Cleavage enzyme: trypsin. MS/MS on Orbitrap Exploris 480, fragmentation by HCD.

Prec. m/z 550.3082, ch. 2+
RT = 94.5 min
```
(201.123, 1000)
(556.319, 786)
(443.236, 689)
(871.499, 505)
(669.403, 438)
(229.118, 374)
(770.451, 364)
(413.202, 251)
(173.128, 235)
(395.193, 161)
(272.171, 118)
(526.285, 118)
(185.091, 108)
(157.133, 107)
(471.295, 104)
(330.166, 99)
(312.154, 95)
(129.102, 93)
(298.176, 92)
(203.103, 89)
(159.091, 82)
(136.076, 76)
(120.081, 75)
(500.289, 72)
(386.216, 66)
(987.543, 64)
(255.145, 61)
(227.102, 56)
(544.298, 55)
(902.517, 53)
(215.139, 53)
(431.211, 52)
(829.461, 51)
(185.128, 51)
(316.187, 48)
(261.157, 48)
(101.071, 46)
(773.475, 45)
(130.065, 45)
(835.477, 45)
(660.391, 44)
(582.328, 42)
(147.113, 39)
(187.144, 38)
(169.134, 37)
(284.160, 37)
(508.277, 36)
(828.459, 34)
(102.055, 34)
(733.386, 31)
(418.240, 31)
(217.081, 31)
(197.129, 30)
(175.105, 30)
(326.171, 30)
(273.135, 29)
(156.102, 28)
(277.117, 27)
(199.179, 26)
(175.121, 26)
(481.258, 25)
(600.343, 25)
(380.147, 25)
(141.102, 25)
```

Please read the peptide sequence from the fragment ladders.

Precursor m/z 550.3082, charge 2+, neutral mass 1098.602 Da.

y ions: C-terminus first, starting mass water plus a proton (19.018):
y1 175.121: +156.103 = R
y2 272.171: +97.050 = P
y3 386.216: +114.045 = N
y4 443.236: +57.020 = G
y5 556.319: +113.083 = L/I
y6 669.403: +113.084 = L/I
y7 770.451: +101.048 = T
y8 871.499: +101.048 = T
The last y ion falls 228.11 short of MH+, which corresponds to maybe D + L/I, or E + V, or M + P; order not shown

From the N-terminus, the b series, with one proton (1.007) as its origin:
b2 229.118: +228.111 = maybe D + L/I, or E + V, or M + P; order not shown
b3 330.166: +101.048 = T
b4 431.211: +101.045 = T
b5 544.298: +113.087 = L/I

Result: [228.111 Da]TTLLGNPR, incomplete where a mass is shown. L stands for leucine or isoleucine, which have the same mass.

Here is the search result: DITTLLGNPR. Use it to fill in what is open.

228.111 = DI (calculated 228.111)
The whole peptide comes to 1098.603 Da, against 1098.602 measured.

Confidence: very strong
Ions assigned: 201.123 is a2, 556.319 is y5, 443.236 is y4, 871.499 is y8, 669.403 is y6, 229.118 is b2, 770.451 is y7, 413.202 is b4-H2O, 272.171 is y2, 526.285 is b5-H2O, 185.091 is internal TT-H2O, 330.166 is b3, 312.154 is b3-H2O, 298.176 is internal ITT-H2O, 203.103 is internal TT, 386.216 is y3, 255.145 is y2-NH3, 544.298 is b5, 215.139 is internal IT, 431.211 is b4, 316.187 is internal ITT, 187.144 is internal IT-CO, 197.129 is internal IT-H2O, 175.121 is y1